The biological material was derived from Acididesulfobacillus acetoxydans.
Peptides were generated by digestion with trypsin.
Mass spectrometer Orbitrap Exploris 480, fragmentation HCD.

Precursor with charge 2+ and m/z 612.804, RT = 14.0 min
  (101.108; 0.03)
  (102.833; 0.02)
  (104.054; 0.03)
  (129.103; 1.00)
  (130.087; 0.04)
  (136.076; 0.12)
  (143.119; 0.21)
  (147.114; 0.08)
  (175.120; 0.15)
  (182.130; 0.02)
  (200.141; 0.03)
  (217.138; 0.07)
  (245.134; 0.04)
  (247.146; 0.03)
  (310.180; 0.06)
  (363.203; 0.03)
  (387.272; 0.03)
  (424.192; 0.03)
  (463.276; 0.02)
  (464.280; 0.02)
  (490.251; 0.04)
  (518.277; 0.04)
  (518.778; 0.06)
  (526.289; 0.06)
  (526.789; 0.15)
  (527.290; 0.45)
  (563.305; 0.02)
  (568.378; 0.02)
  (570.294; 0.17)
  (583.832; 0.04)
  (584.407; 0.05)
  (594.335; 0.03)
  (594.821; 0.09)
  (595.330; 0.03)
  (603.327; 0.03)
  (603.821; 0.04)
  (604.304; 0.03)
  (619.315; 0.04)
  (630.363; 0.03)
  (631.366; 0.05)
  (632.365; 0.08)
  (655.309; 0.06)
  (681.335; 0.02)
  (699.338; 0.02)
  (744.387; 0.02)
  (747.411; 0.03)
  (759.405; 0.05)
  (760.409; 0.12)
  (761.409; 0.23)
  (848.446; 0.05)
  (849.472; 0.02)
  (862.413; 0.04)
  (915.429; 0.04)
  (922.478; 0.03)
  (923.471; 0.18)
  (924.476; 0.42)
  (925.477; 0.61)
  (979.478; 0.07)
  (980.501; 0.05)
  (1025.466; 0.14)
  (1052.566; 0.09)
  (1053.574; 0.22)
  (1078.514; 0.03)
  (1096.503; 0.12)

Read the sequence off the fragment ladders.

The neutral mass of the precursor (m/z 612.804, 2+) is 1223.593 Da.

Beginning at water plus a proton (19.018), read the y ions from the C-terminus:
y1 147.114: +128.096 = K
y2 310.180: +163.066 = Y
y4 570.294: +260.114 = possibly L/I + M(+15.99), or P + Y
y5 699.338: +129.044 = E
y7 1025.466: +326.128 = a gap consistent with Y + Y
y8 1096.503: +71.037 = A
How far from the last y ion to MH+? 128.10 = K

b series | from N-terminus | start H+ (1.007):
b2 200.141: +199.134 = possibly A + K
b3 363.203: +163.062 = Y
b5 655.309: +292.106 = possibly E + Y
b7 915.429: +260.120 = possibly L/I + M(+15.99), or P + Y
Gap between the last b ion and the whole peptide (MH+, less water): 291.16 = possibly K + Y

From b 363.203, y 699.338 and the neutral mass: 163.07 = Y

Sequence with mass gaps: KAYYE{260.120}YK.

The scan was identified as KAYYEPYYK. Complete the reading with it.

260.120 Da is PY, whose residues add up to 260.116.
The whole peptide comes to 1223.586 Da, against 1223.593 measured.

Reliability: 0.99
Ions assigned: 101.108 [a1]; 129.103 [y1-H2O]; 130.087 [y1-NH3]; 136.076 [immonium Y]; 147.114 [y1]; 182.130 [b2-H2O]; 200.141 [b2]; 310.180 [y2]; 363.203 [b3]; 570.294 [y4]; 655.309 [b5]; 681.335 [y5-H2O]; 699.338 [y5]; 915.429 [b7]; 1025.466 [y7]; 1096.503 [y8]